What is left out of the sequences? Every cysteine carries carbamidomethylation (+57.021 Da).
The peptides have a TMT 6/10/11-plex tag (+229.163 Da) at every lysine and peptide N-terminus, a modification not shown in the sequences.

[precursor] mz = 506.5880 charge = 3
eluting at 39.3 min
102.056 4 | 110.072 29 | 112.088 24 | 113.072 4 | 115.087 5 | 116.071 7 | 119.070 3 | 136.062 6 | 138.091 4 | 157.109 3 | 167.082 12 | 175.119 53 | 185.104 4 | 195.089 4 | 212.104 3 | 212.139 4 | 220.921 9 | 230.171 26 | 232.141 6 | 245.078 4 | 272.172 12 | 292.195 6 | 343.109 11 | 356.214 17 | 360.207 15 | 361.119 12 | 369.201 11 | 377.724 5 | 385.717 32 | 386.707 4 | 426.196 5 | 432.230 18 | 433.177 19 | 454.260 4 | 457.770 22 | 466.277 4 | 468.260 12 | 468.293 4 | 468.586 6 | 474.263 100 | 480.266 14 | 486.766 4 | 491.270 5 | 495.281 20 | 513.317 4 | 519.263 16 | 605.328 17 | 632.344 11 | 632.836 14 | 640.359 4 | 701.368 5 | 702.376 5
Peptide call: SDSLS[+79.9663]PPRHGR, confident
Bond coverage: 7 of 10 | Protein match: LIM and calponin homology domains-containing protein 1 (Limch1, Q3UH68) | Residues: 188-198 | Species: Mus musculus | Precursor neutral mass: 1516.742 Da | Order not shown by the fragments: S1-D2, P6-R8
Fragment ions:
| m/z | ion |
|---|---|
| 110.072 | immonium H |
| 112.088 | immonium R-NH3 |
| 157.109 | y1-H2O |
| 175.119 | y1 |
| 185.104 | y3(2+) |
| 230.171 | cleaved tag |
| 232.141 | y2 |
| 360.207 | y6(2+) |
| 369.201 | y3 |
| 432.230 | b2 |
| 491.270 | a3 |
| 519.263 | b3 |
| 605.328 | y5-NH3 |
| 632.344 | b4 |
| 701.368 | b5-H3PO4 |
| 702.376 | y6-NH3 |

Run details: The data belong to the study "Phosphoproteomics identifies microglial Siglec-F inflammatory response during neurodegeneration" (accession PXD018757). The sample was obtained from Mus musculus. Conditions of this sample: method: TMT labelled, phosphopeptide enrichment, LC-MS/MS. Digestion protease: trypsin. Method used for fragmentation: HCD.